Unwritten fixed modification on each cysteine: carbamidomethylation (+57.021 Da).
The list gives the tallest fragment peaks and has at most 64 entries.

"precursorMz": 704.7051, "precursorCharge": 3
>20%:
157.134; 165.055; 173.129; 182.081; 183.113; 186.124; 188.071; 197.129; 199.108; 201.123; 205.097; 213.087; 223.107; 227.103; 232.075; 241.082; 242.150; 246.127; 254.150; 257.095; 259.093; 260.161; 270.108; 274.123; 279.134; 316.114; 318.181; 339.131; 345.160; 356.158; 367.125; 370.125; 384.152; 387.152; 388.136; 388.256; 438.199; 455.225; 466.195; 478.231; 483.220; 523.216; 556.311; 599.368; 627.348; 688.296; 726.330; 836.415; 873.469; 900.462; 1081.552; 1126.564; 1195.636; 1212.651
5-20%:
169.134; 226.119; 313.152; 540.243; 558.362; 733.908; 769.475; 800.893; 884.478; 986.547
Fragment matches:
y2 +QL	260.161
y3 +K	388.256
y5 +AV	558.362
y8 +GEE	873.469
y9 +I	986.547
y11 +PE	1212.651
y16^2	884.478
b2 +LC	274.123
b3 +A	345.160
b8	900.462
b10 +PE	1126.564
y2-18	242.150
a2	246.127
First choice: LCALEGKQPEIGEEAVKQL
Chance of being right: 90%
Other contenders: none in contention
Molecular formula: C91H154N24O31S | Theoretical neutral mass: 2111.0933 Da | Share of listed intensity explained: 21% | Backbone bonds with an ion: 8 of 18 | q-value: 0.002 | Specificity: one end was not made by the enzyme

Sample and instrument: The sample material stems from Caenorhabditis elegans. Sample details: strain: syp-4::ha(ie29); gfp::cosa-1(meIs8); genotype: HA-tagged SYP-4, GFP-tagged COSA-1; material: meiotic nuclei from germline; time: young adult (48 hours after L1); medium: peptone-enriched nematode growth medium with E. coli OP50; treatment: bait: anti-HA antibody (SYP-4::HA); extract: anti-HA immunoprecipitation, in-gel digestion. Protease used: chymotrypsin.